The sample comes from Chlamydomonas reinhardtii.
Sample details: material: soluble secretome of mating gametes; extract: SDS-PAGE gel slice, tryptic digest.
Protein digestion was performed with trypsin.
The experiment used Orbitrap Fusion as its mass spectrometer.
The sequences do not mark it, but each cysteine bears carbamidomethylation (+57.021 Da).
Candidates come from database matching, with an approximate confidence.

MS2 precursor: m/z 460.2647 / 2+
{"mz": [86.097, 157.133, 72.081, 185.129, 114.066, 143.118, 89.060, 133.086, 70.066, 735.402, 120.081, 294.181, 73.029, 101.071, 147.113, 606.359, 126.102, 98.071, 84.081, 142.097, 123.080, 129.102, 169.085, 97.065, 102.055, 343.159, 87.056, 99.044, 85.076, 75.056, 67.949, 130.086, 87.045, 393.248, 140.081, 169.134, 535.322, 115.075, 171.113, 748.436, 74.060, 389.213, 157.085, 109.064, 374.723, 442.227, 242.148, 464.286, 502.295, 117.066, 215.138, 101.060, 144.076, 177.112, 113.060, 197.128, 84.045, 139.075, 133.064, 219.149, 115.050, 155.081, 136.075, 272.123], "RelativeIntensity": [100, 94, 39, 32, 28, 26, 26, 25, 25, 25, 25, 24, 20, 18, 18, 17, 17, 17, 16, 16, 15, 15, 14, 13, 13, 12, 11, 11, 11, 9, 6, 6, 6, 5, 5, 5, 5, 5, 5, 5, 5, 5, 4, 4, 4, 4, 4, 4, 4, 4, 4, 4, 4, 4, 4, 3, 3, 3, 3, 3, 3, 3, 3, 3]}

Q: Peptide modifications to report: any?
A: Modifications to report: none.

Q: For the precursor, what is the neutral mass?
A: Multiplying (m/z − 1.00728) by 2 gives a neutral mass of 918.515 Da.

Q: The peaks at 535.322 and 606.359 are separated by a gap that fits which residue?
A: The gap amounts to 71.037; the matching residue is alanine (A) at residue mass 71.037.

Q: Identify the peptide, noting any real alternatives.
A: ALEAAAVFK
Confidence in the match: 99%

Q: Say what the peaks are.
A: 147.11: y1 +K; 294.18: y2 +F; 393.25: y3 +V; 464.29: y4 +A; 535.32: y5 +A; 606.36: y6 +A; 735.40: y7 +E; 185.13: b2 +AL; 129.10: y1-H2O; 130.09: y1-NH3; 157.13: a2; 143.12: internal-AV-CO; 171.11: internal-AV; 242.15: internal-AAV; 272.12: internal-EAA; 343.16: internal-EAAA; 72.08: Imm-V; 84.05: Imm-E-H2O; 84.08: Imm-K-NH3; 86.10: Imm-L/I; 102.06: Imm-E; 120.08: Imm-F

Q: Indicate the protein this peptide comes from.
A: Gelsolin-like domain-containing protein (CHLRE_12g555550v5, A0A2K3D5U6), residues 190 to 198.

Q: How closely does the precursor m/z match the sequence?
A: Taking 460.2660 as the calculated m/z, the error equals -2.8 ppm.

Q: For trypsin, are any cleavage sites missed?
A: No.